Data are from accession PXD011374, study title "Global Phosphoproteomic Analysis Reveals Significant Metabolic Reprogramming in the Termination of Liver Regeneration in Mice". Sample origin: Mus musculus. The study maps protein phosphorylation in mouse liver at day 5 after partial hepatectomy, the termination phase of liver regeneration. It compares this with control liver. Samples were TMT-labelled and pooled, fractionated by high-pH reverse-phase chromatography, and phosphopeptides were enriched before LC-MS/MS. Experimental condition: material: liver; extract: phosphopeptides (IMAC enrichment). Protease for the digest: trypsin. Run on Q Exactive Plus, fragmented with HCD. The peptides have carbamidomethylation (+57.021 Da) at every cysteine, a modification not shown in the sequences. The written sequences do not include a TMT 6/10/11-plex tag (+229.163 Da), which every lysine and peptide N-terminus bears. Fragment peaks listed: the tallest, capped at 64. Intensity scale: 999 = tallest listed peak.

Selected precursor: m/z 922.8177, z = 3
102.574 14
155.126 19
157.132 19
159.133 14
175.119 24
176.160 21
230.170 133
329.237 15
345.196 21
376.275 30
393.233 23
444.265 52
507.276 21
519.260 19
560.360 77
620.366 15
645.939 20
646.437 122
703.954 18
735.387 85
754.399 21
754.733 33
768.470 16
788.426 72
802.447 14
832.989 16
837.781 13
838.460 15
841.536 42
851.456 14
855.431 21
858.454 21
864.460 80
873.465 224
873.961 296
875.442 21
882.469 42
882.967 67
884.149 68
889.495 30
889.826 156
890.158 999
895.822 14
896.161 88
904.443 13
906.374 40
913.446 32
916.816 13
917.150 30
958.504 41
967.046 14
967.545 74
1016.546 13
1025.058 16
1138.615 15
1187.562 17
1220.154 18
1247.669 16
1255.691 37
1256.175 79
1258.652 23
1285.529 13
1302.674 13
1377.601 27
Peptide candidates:
#1 YNLDAS[Phospho]EEEDSNKKK	0.99
Modifications: phosphorylation on S6 | Chemical formula: C105[13C]16H197N24[15N]4O42P | Precursor error: +0.6 ppm | Share of listed intensity explained: 45% | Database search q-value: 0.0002 | Source protein: Zinc finger Ran-binding domain-containing protein 2 (Zranb2, Q9R020) | Residues: 183-197 | Measured neutral mass: 2765.431 Da | Order not fixed by the main ion series: A5-E7, S11-K14
Annotated peaks:
102.574 14 none
155.126 19 none
157.132 19 none
159.133 14 none
175.119 24 none
176.160 21 none
230.170 133 whole tag
329.237 15 none
345.196 21 none
376.275 30 y1
393.233 23 b1
444.265 52 none
507.276 21 b2
519.260 19 none
560.360 77 none
620.366 15 b3
645.939 20 none
646.437 122 y5++
703.954 18 y6++
735.387 85 b4
754.399 21 none
754.733 33 none
768.470 16 y7++
788.426 72 none
802.447 14 none
832.989 16 y8++
837.781 13 none
838.460 15 none
841.536 42 none
851.456 14 none
855.431 21 none
858.454 21 none
864.460 80 none
873.465 224 none
873.961 296 none
875.442 21 b6-H3PO4
882.469 42 none
882.967 67 none
884.149 68 none
889.495 30 none
889.826 156 none
890.158 999 precursor-H3PO4+++
895.822 14 none
896.161 88 none
904.443 13 none
906.374 40 none
913.446 32 none
916.816 13 precursor-H2O+++
917.150 30 precursor-NH3+++
958.504 41 none
967.046 14 none
967.545 74 y11-H3PO4++
1016.546 13 none
1025.058 16 y12-H3PO4++
1138.615 15 y14-H3PO4++
1187.562 17 none
1220.154 18 none
1247.669 16 none
1255.691 37 none
1256.175 79 none
1258.652 23 none
1285.529 13 none
1302.674 13 none
1377.601 27 b10-H3PO4